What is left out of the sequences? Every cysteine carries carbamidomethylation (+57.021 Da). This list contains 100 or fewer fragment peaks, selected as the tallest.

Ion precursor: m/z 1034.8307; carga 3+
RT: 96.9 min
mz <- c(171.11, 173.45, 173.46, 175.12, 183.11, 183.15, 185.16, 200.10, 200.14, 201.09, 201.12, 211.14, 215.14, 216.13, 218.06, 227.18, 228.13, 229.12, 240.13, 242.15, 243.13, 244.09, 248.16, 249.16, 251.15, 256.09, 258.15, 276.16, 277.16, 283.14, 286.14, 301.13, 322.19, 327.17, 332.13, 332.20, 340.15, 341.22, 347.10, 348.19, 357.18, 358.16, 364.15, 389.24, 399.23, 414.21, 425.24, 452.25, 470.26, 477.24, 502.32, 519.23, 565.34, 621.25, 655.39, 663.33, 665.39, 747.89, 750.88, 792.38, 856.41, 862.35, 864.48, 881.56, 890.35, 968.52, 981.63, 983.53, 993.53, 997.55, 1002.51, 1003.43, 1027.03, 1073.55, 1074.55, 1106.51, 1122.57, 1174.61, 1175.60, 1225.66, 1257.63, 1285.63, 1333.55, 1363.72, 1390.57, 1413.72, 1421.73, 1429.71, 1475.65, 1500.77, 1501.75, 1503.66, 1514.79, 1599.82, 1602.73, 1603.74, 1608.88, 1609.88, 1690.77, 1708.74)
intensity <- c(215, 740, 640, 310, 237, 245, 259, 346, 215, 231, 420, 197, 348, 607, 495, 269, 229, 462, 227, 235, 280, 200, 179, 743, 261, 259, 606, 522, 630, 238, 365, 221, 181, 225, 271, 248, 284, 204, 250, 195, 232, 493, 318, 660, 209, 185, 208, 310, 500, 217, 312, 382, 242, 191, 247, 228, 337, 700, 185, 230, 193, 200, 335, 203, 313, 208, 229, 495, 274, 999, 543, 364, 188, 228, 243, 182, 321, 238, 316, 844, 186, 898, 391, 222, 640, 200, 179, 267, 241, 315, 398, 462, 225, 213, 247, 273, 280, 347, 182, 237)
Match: GCESGVYHLTNDGIVSKYEEAQYILEK
Confidence: near certain
Mods: only the fixed ones; Formula: C136H208N34O47S; Theoretical neutral mass: 3101.4652 Da; Precursor error: +1.6 ppm; Matched intensity: 30%; Bonds covered: 18 of 26; Organism: Fusobacterium nucleatum; Order not fixed by the main ion series: G1-C2, S4-Y7, T10-D12, A21-Q22, E26-K27
Matched peaks:
* 276.16 = y2
* 389.24 = y3
* 502.32 = y4
* 665.39 = y5
* 864.48 = y7
* 993.53 = y8
* 1122.57 = y9
* 1285.63 = y10
* 1413.72 = y11
* 1500.77 = y12
* 750.88 = y12++
* 1599.82 = y13
* 1175.60 = y20++
* 218.06 = b2
* 347.10 = b3
* 890.35 = b8
* 1003.43 = b9
* 1333.55 = b12
* 1390.57 = b13
* 1503.66 = b14
* 1602.73 = b15
* 258.15 = y2-H2O
* 862.35 = a8
* 1475.65 = a14
* 286.14 = int DGI
* 414.21 = int YHL
* 1603.74 = b15 13C

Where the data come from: This one is from Fusobacterium nucleatum subsp. nucleatum ATCC 23726. Recorded for this sample: strain: ATCC 23726; material: cells; genome: NZ_CP028109.1. Cleavage enzyme: trypsin. Which instrument and fragmentation? Orbitrap Fusion and HCD.